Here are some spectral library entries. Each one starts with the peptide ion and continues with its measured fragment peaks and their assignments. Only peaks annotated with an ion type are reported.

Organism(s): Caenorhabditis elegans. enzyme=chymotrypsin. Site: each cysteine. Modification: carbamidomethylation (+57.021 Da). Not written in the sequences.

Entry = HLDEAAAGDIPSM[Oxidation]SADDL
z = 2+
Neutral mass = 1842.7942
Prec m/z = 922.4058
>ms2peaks
	185.093   8 [internal-PS]
	223.156   12 [a2]
	229.119   7 [y2-H2O]
	231.061   7 [internal-DD]
	235.075   11 [internal-SM[Oxidation]]
	247.129   8 [y2]
	251.151   31 [b2]
	314.117   12 [internal-PSM[Oxidation]-H2O]
	332.128   8 [internal-PSM[Oxidation]]
	348.167   9 [b3-H2O]
	366.178   16 [b3]
	389.130   8 [internal-SADD]
	419.161   9 [internal-PSM[Oxidation]S]
	490.198   6 [internal-PSM[Oxidation]SA]
	495.221   15 [b4]
	566.258   29 [b5]
	605.227   17 [internal-PSM[Oxidation]SAD]
	609.299   8 [a6]
	637.296   32 [b6]
	680.341   8 [a7]
	708.333   21 [b7]
	765.357   8 [b8]
	787.348   17 [y8-CH4SO]
	851.349   28 [y8]
	862.369   7 [b9-H2O]
	880.381   100 [b9]
	965.469   16 [a10]
	975.458   7 [b10-H2O]
	993.467   49 [b10]
Assignment confidence: firm

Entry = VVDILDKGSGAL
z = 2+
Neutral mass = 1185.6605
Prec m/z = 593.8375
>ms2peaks
	132.102   15 [y1]
	171.150   100 [a2]
	187.108   13 [internal-VD-CO]
	199.145   35 [b2]
	201.124   28 [internal-DI-CO]
	215.103   5 [internal-VD]
	229.119   25 [internal-DI]
	244.130   19 [internal-DK]
	273.119   6 [internal-GSGA]
	314.172   49 [b3]
	328.187   6 [internal-VDI]
	342.203   9 [internal-DIL]
	357.214   5 [internal-LDK]
	399.261   8 [a4]
	414.235   5 [internal-LDKG]
	427.256   8 [b4]
	457.230   8 [internal-DILD]
	532.310   23 [y6]
	629.325   13 [y7-H2O]
	647.337   28 [y7]
	742.411   7 [y8-H2O]
	760.421   32 [y8]
	873.503   10 [y9]
	988.529   29 [y10]
Assignment confidence: firm

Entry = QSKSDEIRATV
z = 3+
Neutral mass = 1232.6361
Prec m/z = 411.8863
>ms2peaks
	118.086   41 [y1]
	216.135   33 [internal-SK]
	219.134   21 [y2]
	264.625   17 [b5-H2O++]
	270.193   17 [internal-IR]
	341.230   17 [internal-IRA]
	414.203   42 [b4-NH3]
	446.273   90 [y4]
	463.739   20 [b8-H2O++]
	529.227   59 [b5-NH3]
	559.357   100 [y5]
	670.391   19 [y6-H2O]
	688.400   48 [y6]
	803.429   25 [y7]
	890.460   83 [y8]
	927.458   68 [b8-NH3]
	998.495   18 [b9-NH3]
Assignment confidence: firm

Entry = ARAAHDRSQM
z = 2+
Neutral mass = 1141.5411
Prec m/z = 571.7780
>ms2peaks
	110.071   36 [imm H]
	211.118   76 [b2-NH3]
	228.145   49 [b2]
	381.193   54 [b7-NH3++]
	389.707   35 [b7++]
	433.223   38 [b8++]
	521.249   77 [y4]
	527.747   40 [y9-NH3++]
	562.770   33 [prec-H2O++]
	622.305   100 [b6]
	636.279   39 [y5]
	844.373   43 [y7]
	848.411   79 [b8-NH3]
	915.410   91 [y8]
	993.496   32 [b9]
Assignment confidence: firm

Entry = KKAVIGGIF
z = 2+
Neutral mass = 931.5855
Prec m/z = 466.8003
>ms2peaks
	120.081   58 [imm F]
	143.118   12 [internal-AV-CO]
	166.087   100 [y1]
	171.113   9 [internal-AV]
	200.140   5 [internal-KA]
	228.135   11 [internal-IGG]
	257.198   11 [b2]
	279.171   7 [y2]
	299.208   4 [b6++]
	327.203   7 [internal-VIGG]
	328.235   4 [b3]
	341.219   5 [internal-AVIG]
	412.293   6 [internal-KAVI]
	427.304   10 [b4]
	512.393   4 [a5]
	540.387   11 [b5]
	597.408   10 [b6]
	626.436   11 [a7]
	636.419   4 [b7-H2O]
	654.431   65 [b7]
	739.520   32 [a8]
	767.515   22 [b8]
Assignment confidence: firm